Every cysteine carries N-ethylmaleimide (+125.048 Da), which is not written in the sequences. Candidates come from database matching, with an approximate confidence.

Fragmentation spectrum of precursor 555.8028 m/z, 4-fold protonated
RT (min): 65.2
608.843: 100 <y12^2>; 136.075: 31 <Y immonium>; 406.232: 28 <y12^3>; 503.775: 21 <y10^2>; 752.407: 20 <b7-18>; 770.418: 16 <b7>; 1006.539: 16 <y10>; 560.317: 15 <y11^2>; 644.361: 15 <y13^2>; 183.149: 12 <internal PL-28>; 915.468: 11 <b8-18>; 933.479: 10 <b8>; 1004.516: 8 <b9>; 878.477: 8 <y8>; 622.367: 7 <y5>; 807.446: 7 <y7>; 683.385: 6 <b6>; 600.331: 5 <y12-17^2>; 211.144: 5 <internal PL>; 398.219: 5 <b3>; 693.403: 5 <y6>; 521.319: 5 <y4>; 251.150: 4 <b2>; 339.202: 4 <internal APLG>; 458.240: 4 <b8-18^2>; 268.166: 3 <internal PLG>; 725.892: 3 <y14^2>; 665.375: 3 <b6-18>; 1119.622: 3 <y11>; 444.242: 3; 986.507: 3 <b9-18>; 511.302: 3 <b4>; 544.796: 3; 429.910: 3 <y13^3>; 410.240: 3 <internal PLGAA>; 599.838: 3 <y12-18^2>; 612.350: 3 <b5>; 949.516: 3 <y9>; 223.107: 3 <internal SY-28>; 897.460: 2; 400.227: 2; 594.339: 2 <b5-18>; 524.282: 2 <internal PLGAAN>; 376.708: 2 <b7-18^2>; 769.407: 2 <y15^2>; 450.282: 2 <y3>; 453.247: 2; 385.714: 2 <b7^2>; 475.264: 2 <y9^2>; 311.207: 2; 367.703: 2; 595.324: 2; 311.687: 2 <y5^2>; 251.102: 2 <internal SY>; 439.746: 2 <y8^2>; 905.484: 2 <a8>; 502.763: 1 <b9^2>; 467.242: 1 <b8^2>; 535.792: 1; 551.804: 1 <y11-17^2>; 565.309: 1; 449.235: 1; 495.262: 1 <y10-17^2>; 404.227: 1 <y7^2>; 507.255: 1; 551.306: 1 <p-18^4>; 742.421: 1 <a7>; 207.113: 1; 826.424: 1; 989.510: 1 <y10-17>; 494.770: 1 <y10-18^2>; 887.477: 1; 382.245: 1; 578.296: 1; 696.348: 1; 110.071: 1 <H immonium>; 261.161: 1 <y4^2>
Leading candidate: LHFLTASYAPLGAANATAFRK, probability 99%
Molecular formula: C103H158N28O27 | Matched intensity: 94% | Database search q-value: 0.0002 | Stretches of unproven order: L1-H2, F19-K21

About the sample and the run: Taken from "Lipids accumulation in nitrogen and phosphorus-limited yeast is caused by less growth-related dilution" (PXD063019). The study's record names Yarrowia lipolytica and Rhodotorula toruloides. Sample conditions: strain: IFO0880; material: cells; method: label-free data-dependent acquisition, Orbitrap Fusion Lumos. Peptides were generated by digestion with trypsin. Fragmentation by HCD.